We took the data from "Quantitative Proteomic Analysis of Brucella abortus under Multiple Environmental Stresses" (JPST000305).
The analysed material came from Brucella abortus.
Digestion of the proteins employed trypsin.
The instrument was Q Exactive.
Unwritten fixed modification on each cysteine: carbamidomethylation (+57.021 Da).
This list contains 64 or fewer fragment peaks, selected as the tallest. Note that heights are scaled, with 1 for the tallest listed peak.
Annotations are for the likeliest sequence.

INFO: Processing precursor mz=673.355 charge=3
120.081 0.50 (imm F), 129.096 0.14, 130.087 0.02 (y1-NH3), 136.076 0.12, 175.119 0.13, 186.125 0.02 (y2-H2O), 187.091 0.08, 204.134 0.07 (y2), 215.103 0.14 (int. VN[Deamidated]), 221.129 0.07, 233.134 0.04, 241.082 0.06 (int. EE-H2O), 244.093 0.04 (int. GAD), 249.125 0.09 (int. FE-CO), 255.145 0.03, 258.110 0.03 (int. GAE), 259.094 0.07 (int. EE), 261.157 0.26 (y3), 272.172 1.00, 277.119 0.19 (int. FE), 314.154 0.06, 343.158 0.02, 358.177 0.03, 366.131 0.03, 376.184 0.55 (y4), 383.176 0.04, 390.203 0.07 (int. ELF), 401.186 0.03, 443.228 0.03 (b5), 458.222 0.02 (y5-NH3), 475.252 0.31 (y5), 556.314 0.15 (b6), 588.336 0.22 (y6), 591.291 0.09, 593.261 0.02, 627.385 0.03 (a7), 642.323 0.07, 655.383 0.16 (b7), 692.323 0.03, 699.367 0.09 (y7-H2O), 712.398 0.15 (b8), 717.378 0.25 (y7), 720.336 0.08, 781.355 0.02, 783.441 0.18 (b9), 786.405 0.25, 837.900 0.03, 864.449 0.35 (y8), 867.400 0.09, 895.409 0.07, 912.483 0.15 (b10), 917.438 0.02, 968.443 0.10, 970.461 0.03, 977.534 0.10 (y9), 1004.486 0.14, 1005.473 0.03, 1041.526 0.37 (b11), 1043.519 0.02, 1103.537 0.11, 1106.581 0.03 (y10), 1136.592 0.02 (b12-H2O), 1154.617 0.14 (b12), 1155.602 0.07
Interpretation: KAGADIVGAEELFEIVN[Deamidated]GGK
How sure: almost certain, 99%
Close rivals: n/a
Modifications: deamidation on N17
Molecular formula: C89H144N22O31
Monoisotopic mass: 2017.0368 Da
Cleavages seen: 14 of 19
Precursor neutral mass: 2017.043 Da